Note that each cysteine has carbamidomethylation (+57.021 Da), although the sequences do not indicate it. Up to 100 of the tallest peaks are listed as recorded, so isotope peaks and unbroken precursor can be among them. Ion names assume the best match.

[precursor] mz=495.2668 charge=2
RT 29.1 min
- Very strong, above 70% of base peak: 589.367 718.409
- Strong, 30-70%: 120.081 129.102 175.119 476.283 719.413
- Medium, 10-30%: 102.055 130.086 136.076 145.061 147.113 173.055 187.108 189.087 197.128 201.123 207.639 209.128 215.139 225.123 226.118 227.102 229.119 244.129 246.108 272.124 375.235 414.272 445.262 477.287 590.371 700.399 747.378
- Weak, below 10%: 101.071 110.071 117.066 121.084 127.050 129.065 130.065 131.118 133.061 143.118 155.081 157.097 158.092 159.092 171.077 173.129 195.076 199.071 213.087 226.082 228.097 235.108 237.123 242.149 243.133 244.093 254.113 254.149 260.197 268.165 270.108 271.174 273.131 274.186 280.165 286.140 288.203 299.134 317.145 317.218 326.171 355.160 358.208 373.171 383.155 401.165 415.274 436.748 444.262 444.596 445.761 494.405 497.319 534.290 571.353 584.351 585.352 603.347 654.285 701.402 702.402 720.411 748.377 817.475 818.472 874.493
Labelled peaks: 102.055 is imm. E | 145.061 is a2 | 158.092 is y1-NH3 | 173.055 is b2 | 175.119 is y1 | 244.129 is a3 | 254.113 is b3-H2O | 271.174 is y2-NH3 | 272.124 is b3 | 286.140 is int GVE | 288.203 is y2 | 358.208 is y3-NH3 | 373.171 is a4 | 375.235 is y3 | 383.155 is b4-H2O | 401.165 is b4 | 476.283 is y4 | 477.287 is y4 isotope | 571.353 is y5-H2O | 589.367 is y5 | 590.371 is y5 isotope | 700.399 is y6-H2O | 701.402 is y6-H2O isotope | 702.402 is y6-H2O 2nd isotope | 718.409 is y6 | 719.413 is y6 isotope | 720.411 is y6 2nd isotope | 817.475 is y7 | 818.472 is y7 isotope | 874.493 is y8
Putative peptide: N(+0.98)GVELTSLR
Probability correct: 99%
Modified residues: deamidation on N1 | Elemental formula: C41H72N12O16 | Theoretical neutral mass: 988.5189 Da | Precursor mass error: +0.1 ppm | Intensity explained: 47% | Protein: GRIP1-associated protein 1 (GRIPAP1, Q4V328) | Residues: 34-42

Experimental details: The biological source of the sample is Homo sapiens. Sample details: run type: fraction series; strain: HCCLM3; material: cells; health: hepatocellular carcinoma; method: Q Exactive, data-dependent LC-MS/MS. Fragmentation type: HCD.